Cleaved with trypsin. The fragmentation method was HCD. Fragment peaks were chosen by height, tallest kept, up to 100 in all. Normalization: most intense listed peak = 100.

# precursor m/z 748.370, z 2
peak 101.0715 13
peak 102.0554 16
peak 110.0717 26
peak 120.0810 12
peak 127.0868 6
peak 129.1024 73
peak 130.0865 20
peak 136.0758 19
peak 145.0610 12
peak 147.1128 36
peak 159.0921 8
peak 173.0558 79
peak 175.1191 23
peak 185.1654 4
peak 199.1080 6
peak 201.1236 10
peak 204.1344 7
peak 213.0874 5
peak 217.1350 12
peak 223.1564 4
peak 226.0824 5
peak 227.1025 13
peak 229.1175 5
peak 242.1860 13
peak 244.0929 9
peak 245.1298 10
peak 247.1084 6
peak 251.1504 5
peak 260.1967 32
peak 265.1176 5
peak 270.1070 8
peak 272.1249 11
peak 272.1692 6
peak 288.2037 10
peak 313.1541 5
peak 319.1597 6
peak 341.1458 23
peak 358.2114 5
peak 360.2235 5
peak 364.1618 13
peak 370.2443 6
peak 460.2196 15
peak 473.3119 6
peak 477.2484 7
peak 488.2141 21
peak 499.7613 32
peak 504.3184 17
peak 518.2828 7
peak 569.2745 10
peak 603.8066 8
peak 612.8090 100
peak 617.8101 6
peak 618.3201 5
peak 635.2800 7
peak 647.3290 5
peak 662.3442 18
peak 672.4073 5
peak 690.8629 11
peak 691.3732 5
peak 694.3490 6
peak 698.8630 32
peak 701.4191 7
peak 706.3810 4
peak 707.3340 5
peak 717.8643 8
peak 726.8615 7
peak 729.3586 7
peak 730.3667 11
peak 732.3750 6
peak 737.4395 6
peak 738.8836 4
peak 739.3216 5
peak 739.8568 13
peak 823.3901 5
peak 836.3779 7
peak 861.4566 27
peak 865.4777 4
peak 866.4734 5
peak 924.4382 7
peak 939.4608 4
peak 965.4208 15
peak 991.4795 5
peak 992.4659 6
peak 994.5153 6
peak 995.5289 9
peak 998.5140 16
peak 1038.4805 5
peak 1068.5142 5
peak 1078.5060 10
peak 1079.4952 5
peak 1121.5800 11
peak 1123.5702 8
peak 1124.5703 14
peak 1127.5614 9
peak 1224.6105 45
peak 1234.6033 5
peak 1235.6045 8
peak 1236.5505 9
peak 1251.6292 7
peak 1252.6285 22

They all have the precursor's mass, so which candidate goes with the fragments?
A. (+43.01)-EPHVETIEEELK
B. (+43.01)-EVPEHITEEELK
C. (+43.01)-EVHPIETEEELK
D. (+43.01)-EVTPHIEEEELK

(+43.01)-EVPEHITEEELK, choice B. Matches (b and y ions) = 10 for A, 14 for B, 10 for C and 11 for D.

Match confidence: confident
Peak annotations:
- 147.1128: y1 +K
- 260.1967: y2 +L
- 518.2828: y4 +EE
- 647.3290: y5 +E
- 861.4566: y7 +IT
- 998.5140: y8 +H
- 499.7613: y8(2+)
- 1127.5614: y9 +E
- 1224.6105: y10 +P
- 612.8090: y10(2+)
- 662.3442: y11(2+) +V
- 173.0558: b1 +(+43.01)-E
- 272.1249: b2 +V
- 635.2800: b5 +PEH
- 129.1024: y1-18
- 130.0865: y1-17
- 242.1860: y2-18
- 730.3667: y6-18
- 603.8066: y10-18(2+)
- 145.0610: a1
- 739.8568: precursor-17(2+)
- 199.1080: internal PE-28
- 223.1564: internal HI-28
- 227.1025: internal PE
- 251.1504: internal HI
- 364.1618: internal PEH
- 477.2484: internal PEHI
- 707.3340: internal PEHITE
- 102.0554: imm E
- 110.0717: imm H